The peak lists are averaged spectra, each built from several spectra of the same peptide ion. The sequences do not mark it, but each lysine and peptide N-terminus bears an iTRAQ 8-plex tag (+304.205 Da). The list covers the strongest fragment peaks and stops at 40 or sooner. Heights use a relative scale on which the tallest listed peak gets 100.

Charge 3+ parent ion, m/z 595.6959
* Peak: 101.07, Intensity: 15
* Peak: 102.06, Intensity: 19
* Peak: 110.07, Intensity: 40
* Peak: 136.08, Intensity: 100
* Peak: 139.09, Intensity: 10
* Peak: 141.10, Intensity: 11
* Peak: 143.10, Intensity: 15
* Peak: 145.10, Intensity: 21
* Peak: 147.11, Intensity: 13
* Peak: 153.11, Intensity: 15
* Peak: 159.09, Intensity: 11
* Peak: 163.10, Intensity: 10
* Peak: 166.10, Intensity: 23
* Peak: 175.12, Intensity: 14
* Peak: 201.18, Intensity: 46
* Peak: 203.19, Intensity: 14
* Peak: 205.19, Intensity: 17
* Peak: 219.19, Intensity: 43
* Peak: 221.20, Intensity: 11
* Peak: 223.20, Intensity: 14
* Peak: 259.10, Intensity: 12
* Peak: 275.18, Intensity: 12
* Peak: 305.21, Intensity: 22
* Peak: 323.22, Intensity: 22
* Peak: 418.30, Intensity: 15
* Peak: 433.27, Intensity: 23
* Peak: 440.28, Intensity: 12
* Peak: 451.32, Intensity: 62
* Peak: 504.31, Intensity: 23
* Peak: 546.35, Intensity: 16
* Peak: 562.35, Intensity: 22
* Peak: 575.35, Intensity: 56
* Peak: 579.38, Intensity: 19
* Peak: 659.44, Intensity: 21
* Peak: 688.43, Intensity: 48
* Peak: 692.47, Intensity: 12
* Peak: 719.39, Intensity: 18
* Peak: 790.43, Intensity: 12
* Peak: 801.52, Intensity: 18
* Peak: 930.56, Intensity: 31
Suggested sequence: QAAILEYLQK (prob. 99%)
Matched intensity: 50%
Residues whose order the peaks leave open: none
Marked peaks: Imm-Q = 101.07, Imm-E = 102.06, Imm-Y = 136.08, tag ion = 305.21, b1 = 433.27, y1 = 451.32, b2 = 504.31, y2-NH3 = 562.35, b3 = 575.35, y2 = 579.38, b4 = 688.43, y3 = 692.47, b5 = 801.52, b6 = 930.56

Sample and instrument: Origin (species): Escherichia coli. For these spectra the fragmentation method was HCD.